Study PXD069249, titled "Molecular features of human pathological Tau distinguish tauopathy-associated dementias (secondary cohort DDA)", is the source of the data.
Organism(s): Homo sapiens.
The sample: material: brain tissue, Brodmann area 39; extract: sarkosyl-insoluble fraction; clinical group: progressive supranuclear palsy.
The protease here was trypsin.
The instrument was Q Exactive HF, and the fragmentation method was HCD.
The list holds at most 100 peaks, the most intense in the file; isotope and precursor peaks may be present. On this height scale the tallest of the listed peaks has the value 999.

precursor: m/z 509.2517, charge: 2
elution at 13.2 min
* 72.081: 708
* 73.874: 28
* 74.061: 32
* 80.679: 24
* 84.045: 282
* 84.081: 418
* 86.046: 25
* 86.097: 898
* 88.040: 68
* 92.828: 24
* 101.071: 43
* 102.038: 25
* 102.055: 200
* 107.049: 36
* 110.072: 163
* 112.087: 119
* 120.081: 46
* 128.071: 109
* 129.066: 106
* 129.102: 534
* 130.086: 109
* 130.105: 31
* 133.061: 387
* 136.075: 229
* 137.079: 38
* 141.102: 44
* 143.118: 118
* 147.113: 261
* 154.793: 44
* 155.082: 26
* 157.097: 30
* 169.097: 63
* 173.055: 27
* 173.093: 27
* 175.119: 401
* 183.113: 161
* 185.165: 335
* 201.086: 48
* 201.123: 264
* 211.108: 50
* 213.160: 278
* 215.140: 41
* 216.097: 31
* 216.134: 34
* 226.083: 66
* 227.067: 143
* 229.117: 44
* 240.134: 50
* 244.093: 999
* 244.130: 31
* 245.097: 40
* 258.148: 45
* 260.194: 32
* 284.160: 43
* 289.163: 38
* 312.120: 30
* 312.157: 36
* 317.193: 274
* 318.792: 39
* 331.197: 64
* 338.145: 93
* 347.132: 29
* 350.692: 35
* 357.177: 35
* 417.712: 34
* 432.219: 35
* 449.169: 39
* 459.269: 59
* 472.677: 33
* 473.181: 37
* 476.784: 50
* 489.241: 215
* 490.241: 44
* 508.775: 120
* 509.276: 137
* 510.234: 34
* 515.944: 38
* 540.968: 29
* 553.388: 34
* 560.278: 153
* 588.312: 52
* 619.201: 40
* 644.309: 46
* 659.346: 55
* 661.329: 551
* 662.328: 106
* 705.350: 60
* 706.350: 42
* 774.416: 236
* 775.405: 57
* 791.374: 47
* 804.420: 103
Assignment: DQITAGN[Deamidated]AAR
Reliability: 99%
Runners-up: nothing close
Elemental formula: C40H68N14O17
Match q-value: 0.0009
Source protein: Bifunctional phosphoribosylaminoimidazole carboxylase/phosphoribosylaminoimidazole succinocarboxamide synthetase (PAICS, P22234)
Residues: 37-46
Protein's organism: Homo sapiens
Order not fixed by the main ion series: D1-Q2
Peak annotations: 244.093 b2 | 86.097 imm L/I | 661.329 y7 | 175.119 y1 | 84.045 imm Q-NH3 | 317.193 y3 | 774.416 y8 | 489.241 y5 | 560.278 y6 | 227.067 b2-NH3 | 112.087 imm R-NH3 | 662.328 y7 iso1 | 88.040 a1 | 226.083 b2-H2O | 490.241 y5 iso1 | 101.071 imm Q | 245.097 b2 iso1 | 432.219 y4 | 357.177 b3 | 74.061 imm T | 216.097 a2